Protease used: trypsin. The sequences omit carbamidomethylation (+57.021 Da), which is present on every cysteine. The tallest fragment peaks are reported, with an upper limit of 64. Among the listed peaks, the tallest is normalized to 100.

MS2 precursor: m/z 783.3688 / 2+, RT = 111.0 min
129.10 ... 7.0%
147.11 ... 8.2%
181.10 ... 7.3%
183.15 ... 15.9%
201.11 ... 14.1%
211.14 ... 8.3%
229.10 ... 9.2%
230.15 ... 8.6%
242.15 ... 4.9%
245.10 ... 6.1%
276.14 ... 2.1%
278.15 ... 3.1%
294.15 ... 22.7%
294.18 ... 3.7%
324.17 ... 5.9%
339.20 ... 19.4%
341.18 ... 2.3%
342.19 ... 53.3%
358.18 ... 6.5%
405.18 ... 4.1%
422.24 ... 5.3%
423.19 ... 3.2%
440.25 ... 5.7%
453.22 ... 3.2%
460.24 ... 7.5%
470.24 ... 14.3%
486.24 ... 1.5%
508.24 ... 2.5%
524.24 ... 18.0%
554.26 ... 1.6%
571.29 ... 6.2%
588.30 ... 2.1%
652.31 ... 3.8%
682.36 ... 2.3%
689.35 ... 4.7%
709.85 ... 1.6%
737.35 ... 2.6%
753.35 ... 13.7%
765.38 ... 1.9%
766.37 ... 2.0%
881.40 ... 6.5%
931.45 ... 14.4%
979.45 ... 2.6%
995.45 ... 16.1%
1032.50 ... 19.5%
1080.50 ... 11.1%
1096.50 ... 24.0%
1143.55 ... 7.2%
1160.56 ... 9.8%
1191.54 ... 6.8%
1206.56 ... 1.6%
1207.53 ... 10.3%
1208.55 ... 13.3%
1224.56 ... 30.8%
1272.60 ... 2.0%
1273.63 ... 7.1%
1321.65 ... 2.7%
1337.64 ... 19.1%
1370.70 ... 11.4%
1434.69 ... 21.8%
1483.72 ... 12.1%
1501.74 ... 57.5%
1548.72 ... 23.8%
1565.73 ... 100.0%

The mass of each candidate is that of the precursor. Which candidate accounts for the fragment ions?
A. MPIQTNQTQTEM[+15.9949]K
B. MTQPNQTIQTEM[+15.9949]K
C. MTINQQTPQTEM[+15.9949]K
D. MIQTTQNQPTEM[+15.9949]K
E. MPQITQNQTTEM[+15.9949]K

A, that is, MPIQTNQTQTEM[+15.9949]K.

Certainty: confident
Labelled peaks: precursor (1565.73) | b3 (342.19) | y10 (1224.56) | y9 (1096.50) | y2 (294.15) | y12 (1434.69) | y9-CH4SO (1032.50) | int(PIQ) (339.20) | y11 (1337.64) | y4 (524.24) | y8 (995.45) | int(PI-CO) (183.15) | y8-CH4SO (931.45) | b4 (470.24) | a2 (201.11) | y6 (753.35) | y12-CH4SO (1370.70) | y10-NH3 (1207.53) | y10-CH4SO (1160.56) | b2 (229.10) | y2-CH4SO (230.15) | int(PI) (211.14) | y1 (147.11) | y4-CH4SO (460.24) | b10 (1143.55) | y1-H2O (129.10) | y7 (881.40) | b5 (571.29) | b3-H2O (324.17) | int(PIQT) (440.25) | int(IQ) (242.15) | y6-CH4SO (689.35) | y3-H2O (405.18) | y5 (652.31) | b4-NH3 (453.22) | y3 (423.19) | int(PIQTNQ) (682.36) | y5-CH4SO (588.30) | y2-H2O (276.14) | b11 (1272.60) | b5-NH3 (554.26) | y10-H2O (1206.56)